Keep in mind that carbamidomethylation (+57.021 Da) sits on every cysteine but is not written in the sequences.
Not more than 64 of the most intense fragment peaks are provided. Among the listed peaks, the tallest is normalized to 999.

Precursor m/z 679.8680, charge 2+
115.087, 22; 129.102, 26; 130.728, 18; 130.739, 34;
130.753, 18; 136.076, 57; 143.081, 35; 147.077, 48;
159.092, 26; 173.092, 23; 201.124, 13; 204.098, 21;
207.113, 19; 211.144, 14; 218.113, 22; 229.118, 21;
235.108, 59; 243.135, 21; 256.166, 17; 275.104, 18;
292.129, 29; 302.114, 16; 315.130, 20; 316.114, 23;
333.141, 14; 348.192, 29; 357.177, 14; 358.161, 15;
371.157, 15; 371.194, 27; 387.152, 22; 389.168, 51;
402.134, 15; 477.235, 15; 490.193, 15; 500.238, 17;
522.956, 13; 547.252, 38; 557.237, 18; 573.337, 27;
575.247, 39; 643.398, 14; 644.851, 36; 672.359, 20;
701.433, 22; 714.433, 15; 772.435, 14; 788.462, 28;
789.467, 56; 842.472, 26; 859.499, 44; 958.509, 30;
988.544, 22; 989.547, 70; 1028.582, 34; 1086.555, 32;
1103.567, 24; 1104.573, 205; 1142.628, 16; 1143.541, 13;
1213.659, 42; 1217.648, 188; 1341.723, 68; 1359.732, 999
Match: AAIDEASKKLNAQ (probable)
PTMs: none | Molecular formula: C57H99N17O21 | Bonds covered: 9 of 12 | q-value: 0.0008 | Source protein: Apolipoprotein A-I (APOA1, P15497) | Residues: 253-265
Identified fragments: y_1 at 147.077; y_2 at 218.113; y_5 at 573.337; y_6 at 701.433; y_7 at 788.462; y_8 at 859.499; y_9 at 988.544; y_10 at 1103.567; b_2 at 143.081; b_3 at 256.166; b_4 at 371.194; b_5 at 500.238; y_3-NH3 at 315.130; y_8-NH3 at 842.472; y_10-NH3 at 1086.555; a_2 at 115.087

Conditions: Source species: Homo sapiens. No digest: the peptides were measured without adding a protease. Measured on Q Exactive HF.